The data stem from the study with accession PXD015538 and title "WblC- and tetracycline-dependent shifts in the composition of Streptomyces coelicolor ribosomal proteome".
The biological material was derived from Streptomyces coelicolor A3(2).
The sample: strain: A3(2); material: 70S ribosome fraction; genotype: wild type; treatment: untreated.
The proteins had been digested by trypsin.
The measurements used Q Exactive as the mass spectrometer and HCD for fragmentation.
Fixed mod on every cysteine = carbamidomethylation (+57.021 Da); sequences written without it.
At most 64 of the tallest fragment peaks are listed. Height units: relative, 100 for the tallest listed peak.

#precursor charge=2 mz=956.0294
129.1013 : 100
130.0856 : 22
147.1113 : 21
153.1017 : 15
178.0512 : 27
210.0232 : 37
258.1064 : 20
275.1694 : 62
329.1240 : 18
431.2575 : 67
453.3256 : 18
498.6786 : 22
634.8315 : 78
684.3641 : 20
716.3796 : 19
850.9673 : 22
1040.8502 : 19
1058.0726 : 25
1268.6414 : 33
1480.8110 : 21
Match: LAGGKRVENVEDVLGVGAK [90%]
Modifications: none | Chemical formula: C82H143N25O27 | Calculated monoisotopic mass: 1910.0585 Da | Precursor error: -7.5 ppm | Share of listed intensity explained: 64% | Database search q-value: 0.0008 | Source protein: Polyribonucleotide nucleotidyltransferase (pnp, Q8CJQ6) | Location: 686-704
Interpreted peaks: 129.1013: y1-H2O, 130.0856: y1-NH3, 147.1113: y1, 275.1694: y3, 431.2575: y5, 634.8315: b12(2+), 684.3641: b13(2+), 1268.6414: b12, 1480.8110: b14